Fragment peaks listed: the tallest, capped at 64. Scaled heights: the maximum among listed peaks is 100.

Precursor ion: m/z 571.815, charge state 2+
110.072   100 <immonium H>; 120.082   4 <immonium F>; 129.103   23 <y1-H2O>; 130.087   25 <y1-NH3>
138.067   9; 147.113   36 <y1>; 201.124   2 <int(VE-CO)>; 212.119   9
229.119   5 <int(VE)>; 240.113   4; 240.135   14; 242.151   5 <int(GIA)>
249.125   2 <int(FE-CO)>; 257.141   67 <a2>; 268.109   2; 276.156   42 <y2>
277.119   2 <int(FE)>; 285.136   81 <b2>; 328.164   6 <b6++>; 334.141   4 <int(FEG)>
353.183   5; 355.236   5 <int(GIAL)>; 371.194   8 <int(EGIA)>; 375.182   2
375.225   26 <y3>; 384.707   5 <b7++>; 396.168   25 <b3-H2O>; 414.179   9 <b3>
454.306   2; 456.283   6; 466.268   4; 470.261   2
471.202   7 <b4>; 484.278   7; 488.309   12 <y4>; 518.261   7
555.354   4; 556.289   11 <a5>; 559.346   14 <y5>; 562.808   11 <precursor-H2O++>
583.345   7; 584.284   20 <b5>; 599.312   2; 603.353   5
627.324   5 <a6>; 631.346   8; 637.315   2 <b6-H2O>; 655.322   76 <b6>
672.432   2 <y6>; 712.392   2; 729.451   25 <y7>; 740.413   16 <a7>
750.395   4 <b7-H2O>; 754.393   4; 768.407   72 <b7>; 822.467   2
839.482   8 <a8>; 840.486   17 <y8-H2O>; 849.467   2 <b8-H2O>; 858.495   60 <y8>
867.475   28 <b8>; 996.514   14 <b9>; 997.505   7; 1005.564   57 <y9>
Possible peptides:
- HFEGIALVEK: 99%
Formula: C53H83N13O15
Neutral mass: 1141.615 Da
Residues whose order the peaks leave open: none

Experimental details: Sampled organism(s): Homo sapiens. Fragmentation technique: HCD.